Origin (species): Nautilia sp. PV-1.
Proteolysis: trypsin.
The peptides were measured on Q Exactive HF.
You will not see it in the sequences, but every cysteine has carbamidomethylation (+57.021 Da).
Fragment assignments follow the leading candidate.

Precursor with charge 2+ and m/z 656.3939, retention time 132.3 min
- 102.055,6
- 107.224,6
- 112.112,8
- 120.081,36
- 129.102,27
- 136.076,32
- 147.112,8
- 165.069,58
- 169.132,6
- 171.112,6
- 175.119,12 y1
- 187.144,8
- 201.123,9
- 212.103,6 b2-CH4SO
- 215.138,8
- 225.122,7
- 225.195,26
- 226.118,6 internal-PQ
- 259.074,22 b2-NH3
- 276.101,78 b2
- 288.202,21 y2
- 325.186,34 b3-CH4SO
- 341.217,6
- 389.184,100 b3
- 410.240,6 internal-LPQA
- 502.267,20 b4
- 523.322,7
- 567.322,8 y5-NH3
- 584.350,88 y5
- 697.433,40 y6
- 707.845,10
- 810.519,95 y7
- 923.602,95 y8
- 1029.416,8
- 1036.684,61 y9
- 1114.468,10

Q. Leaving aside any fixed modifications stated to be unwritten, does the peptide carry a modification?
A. Yes. Modification list: oxidation on M1.

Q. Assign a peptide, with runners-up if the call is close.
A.
* M(ox)QLIILPQALR - firm

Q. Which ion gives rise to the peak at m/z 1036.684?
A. The peak at m/z 1036.684 is assigned to y9, which represents the last 9 residues (LIILPQALR), charge 1+.

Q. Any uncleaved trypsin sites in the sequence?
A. There are none.

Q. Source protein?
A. Putative glutamine transport system permease protein GlnP (NAMH_0583, B9L8P1, Nautilia profundicola), residues 231 to 241.